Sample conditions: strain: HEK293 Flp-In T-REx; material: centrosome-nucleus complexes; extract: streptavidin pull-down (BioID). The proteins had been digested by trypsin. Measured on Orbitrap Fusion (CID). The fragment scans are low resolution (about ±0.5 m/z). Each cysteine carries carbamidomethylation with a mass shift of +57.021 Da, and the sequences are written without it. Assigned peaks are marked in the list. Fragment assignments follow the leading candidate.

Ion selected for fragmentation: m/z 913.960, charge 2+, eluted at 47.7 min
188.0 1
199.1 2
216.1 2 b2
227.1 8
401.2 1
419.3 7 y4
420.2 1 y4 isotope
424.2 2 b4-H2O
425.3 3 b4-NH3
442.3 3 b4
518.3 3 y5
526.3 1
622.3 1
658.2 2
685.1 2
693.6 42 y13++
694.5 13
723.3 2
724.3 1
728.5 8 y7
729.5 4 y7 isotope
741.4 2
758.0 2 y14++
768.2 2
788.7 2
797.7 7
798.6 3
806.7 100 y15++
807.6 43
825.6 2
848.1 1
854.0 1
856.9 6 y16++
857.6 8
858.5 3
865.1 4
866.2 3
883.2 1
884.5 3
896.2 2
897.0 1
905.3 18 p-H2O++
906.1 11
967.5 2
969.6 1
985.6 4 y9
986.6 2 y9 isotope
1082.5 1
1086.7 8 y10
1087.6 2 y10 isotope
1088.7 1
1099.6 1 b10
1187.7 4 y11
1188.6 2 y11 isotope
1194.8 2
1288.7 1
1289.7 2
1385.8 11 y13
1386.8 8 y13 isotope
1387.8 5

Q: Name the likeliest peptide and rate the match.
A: NTPEPTTTQEPLVGSQK - 0.99

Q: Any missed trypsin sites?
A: There are none.

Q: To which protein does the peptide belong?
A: HMG box transcription factor BBX (BBX, Q8WY36), residues 808 to 824.